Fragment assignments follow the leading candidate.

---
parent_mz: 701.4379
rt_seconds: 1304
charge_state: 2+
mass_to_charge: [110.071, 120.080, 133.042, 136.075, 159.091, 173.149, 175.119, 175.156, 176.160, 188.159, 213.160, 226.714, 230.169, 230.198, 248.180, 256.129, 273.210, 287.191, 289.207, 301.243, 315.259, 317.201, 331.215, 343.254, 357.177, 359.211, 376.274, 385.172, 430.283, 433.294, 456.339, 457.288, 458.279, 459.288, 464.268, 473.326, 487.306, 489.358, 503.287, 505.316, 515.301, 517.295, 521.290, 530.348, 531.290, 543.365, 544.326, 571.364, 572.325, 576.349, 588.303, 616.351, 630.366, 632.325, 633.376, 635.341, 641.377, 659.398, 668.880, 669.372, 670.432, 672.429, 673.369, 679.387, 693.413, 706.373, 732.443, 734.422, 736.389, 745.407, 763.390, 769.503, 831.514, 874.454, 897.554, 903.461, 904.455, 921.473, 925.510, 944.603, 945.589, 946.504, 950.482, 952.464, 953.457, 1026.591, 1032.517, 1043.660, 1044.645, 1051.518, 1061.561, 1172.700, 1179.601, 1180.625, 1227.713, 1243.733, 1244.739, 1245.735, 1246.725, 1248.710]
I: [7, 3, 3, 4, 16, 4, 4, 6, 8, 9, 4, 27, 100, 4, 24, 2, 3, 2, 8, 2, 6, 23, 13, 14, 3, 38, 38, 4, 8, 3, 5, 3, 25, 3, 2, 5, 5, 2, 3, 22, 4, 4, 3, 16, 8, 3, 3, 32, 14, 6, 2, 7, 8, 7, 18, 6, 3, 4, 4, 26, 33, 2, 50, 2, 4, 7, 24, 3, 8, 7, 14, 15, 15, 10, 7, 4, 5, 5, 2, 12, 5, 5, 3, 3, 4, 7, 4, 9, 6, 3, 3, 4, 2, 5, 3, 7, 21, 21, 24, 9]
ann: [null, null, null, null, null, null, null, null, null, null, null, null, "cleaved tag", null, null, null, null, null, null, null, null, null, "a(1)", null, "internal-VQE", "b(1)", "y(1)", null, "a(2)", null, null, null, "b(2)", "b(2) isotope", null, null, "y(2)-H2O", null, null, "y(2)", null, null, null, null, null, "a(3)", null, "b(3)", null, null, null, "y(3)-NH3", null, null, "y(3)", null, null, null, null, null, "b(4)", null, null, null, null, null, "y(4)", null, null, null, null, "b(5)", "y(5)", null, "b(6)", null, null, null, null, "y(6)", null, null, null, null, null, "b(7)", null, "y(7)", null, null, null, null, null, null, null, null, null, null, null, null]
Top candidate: [TMT6plex]-EVLVVQEK[TMT6plex] - high, 99%
PTMs: a TMT 6/10/11-plex tag on the N-terminus and a TMT 6/10/11-plex tag on K8; Intensity explained: 43%; Measured neutral mass: 1400.861 Da
Another precursor seems to contribute: [TMT6plex]-LC[Carbamidomethyl]ELEPGK[TMT6plex] (2+), giving y(2) 433.294, b(2) 503.287, y(3) 530.348, b(3) 632.325, y(4) 659.398, b(4) 745.407, b(5) 874.454, y(7) 1061.561

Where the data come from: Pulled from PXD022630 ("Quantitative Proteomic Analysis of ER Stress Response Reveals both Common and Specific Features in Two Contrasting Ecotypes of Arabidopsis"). The sample was sourced from Arabidopsis thaliana. Enzymatic digestion was performed using trypsin. Instrument = Q Exactive; fragmentation = HCD.